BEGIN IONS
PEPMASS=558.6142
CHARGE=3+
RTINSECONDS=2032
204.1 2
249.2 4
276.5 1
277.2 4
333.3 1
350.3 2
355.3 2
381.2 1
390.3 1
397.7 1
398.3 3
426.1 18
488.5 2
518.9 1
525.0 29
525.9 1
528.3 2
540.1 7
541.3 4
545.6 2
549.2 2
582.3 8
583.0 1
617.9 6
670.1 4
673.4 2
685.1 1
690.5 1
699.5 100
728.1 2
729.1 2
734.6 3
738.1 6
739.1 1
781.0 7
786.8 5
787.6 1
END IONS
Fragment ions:
582.3: y11++
617.9: y12++ +A
781.0: y14++ +YY
277.2: b2 +IY
525.0: y10-H2O++
249.2: a2
699.5: y7 or y13++
Likeliest peptide: IYYAPHDDPGGISLR
Reliability: 99%
Elemental formula: C76H112N20O23
Monoisotopic mass: 1672.8209 Da
Share of listed intensity explained: 66%
Cleavage: one end was not made by the enzyme
Residues the ladder does not order: P5-R15

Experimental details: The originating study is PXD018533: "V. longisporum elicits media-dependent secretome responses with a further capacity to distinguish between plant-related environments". Sample origin: Verticillium longisporum. Enzyme used for proteolysis: trypsin. Mass spectrometer: LTQ Orbitrap Velos. Fragmentation method: CID. Fragment tolerance: 0.5 m/z.